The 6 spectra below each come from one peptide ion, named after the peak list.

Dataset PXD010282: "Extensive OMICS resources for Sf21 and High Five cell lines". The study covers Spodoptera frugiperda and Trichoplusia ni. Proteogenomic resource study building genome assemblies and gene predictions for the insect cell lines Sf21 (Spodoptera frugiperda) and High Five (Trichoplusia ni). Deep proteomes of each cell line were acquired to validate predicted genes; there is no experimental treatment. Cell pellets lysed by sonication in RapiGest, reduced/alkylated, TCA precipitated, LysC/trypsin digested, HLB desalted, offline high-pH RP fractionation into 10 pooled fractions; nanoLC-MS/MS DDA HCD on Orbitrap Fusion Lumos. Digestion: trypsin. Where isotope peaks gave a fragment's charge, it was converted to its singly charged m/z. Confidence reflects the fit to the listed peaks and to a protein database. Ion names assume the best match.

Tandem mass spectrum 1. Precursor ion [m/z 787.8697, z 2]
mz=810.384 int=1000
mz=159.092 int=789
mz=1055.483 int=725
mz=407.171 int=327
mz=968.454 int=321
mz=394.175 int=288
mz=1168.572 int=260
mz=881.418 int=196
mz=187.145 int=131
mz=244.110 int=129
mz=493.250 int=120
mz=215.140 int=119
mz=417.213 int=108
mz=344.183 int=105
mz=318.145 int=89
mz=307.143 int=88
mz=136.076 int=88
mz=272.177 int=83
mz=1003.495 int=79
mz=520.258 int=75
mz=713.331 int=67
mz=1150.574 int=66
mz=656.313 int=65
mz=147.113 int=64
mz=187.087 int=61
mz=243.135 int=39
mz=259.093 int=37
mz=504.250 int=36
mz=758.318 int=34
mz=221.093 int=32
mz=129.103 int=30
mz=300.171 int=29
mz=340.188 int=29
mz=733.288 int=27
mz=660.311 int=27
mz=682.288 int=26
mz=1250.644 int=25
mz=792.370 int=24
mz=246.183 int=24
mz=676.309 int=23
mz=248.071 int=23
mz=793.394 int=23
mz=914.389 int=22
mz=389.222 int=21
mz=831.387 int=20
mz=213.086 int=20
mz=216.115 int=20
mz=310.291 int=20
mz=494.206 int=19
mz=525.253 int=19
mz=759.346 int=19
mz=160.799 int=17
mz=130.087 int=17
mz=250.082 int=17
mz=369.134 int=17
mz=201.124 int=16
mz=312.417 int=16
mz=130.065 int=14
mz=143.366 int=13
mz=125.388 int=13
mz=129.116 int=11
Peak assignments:
y1: 147.113
y2: 307.143
y3: 394.175
y4: 493.250
y5: 656.313
y6: 713.331
y7: 810.384
y8: 881.418
y9: 968.454
y10: 1055.483
y11: 1168.572
b2: 221.093
b3: 407.171
b4: 520.258
y1-H2O: 129.103
y1-NH3: 130.087
y7-H2O: 792.370
y11-H2O: 1150.574
b6-H2O: 676.309
int LS: 201.124
int GW-CO: 216.115
int GW: 244.110
int SC[Carbamidomethyl]: 248.071
int WL-CO: 272.177
int WL: 300.171
int PGY: 318.145
int PGYV: 417.213
int PGYVS: 504.250
Y immonium: 136.076
W immonium: 159.092
Interpretation: YGWLSSAPGYVSC[Carbamidomethyl]K 99%
Precursor error: +0.8 ppm | Intensity explained: 83% | Source protein: 1,4-alpha-glucan branching enzyme (LOC113508887, A0A7E5X3P3) | Location: 579-592

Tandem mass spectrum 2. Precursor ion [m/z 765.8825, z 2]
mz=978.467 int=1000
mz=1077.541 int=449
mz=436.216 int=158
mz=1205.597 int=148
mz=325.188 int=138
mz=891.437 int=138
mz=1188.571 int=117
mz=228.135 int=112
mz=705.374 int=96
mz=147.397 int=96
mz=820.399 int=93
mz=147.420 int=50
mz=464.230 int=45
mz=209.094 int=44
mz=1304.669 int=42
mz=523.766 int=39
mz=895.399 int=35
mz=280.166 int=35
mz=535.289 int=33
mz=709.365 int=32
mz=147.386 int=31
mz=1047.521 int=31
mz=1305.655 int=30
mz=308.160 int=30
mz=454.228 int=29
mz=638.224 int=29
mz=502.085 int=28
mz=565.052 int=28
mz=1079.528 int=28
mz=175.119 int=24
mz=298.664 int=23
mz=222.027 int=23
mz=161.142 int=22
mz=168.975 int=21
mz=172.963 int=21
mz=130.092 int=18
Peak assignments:
y1: 175.119
y4: 464.230
y6: 705.374
y7: 820.399
y8: 891.437
y9: 978.467
y10: 1077.541
y11: 1205.597
y12: 1304.669
b4: 454.228
y11-NH3: 1188.571
b2-H2O: 209.094
b3-H2O: 308.160
b4-H2O: 436.216
b5-H2O: 535.289
int VQ: 228.135
int PVQ: 325.188
Interpretation: EPVQVSADQLASMR 99%
Precursor error: -0.2 ppm | Intensity explained: 81% | Source protein: Carbonic anhydrase (LOC113497024, A0A7E5VVF0) | Location: 215-228

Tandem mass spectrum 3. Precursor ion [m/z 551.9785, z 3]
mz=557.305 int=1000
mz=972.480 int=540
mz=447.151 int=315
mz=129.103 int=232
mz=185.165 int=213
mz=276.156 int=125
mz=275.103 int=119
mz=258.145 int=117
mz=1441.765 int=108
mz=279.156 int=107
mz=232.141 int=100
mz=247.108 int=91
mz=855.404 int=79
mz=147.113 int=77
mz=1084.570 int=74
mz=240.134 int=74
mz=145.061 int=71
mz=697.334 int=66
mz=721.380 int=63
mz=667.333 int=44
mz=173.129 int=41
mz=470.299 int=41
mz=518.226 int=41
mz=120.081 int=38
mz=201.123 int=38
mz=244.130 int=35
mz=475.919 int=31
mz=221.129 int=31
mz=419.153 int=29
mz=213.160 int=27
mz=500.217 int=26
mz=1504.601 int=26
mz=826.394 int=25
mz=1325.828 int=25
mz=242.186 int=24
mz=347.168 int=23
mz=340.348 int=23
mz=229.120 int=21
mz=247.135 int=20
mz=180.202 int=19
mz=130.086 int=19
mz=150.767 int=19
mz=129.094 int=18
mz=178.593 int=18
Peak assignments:
y1: 147.113
y2: 276.156
y5: 667.333
y8: 972.480
y12: 1441.765
y12^2: 721.380
b2: 213.160
b4: 470.299
y1-H2O: 129.103
y1-NH3: 130.086
y2-H2O: 258.145
a2: 185.165
int PAHYLD: 697.334
Interpretation: VIKEVIPAHYLDEK 90%
Precursor error: -0.1 ppm | Intensity explained: 39% | Source protein: S-adenosylmethionine synthase (LOC113500928, A0A7E5WAK9) | Location: 234-247

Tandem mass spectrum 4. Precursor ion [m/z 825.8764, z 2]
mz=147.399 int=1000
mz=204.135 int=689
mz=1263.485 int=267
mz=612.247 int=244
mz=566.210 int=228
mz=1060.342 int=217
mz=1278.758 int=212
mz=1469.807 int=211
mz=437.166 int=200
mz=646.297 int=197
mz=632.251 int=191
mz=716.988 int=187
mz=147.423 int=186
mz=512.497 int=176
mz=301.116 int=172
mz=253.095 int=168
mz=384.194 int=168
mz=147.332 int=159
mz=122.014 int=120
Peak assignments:
y2: 204.135
y12^2: 646.297
b5: 612.247
b11: 1263.485
b11^2: 632.251
int AND: 301.116
Interpretation: LMDHDTYSANDAIGK 90%
Precursor error: +1.6 ppm | Intensity explained: 35%

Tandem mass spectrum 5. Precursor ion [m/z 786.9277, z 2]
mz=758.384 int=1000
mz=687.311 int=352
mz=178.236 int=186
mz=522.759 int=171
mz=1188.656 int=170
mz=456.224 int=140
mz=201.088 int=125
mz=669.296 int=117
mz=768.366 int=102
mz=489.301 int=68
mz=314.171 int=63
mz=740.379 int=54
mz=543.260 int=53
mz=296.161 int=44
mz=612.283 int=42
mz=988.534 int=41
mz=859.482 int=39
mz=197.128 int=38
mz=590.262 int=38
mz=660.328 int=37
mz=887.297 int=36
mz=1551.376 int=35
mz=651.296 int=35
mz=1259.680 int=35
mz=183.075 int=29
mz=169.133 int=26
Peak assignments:
y4: 489.301
y7: 859.482
y8: 988.534
y10: 1188.656
y11: 1259.680
b2: 201.088
b3: 314.171
b2-H2O: 183.075
b3-H2O: 296.161
Interpretation: EAIASLEEQITQLK 90%
Precursor error: +0.1 ppm | Intensity explained: 20% | Source protein: Centromere-associated protein E-like (LOC113497433, A0A7E5VXD9) | Location: 742-755

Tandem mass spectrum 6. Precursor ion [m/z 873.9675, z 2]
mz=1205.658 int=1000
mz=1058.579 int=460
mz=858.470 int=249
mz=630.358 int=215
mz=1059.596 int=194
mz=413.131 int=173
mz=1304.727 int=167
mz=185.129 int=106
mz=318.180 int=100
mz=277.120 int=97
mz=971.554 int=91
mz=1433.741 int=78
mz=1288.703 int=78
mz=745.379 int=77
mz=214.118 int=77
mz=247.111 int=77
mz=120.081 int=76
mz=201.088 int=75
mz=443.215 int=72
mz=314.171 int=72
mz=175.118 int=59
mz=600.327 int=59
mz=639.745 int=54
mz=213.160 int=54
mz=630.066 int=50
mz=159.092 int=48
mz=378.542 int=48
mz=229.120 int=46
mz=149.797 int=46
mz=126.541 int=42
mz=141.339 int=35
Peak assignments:
y1: 175.118
y5: 630.358
y6: 745.379
y7: 858.470
y8: 971.554
y9: 1058.579
y10: 1205.658
y11: 1304.727
b2: 185.129
b3: 314.171
b4: 443.215
int AE: 201.088
int NV: 214.118
int EV: 229.120
F immonium: 120.081
Interpretation: LAEEVFSLLDIENVR 99%
Precursor error: +0.3 ppm | Intensity explained: 70% | Source protein: Actin maturation protease (LOC113492495, A0A7E5VBV4) | Location: 121-135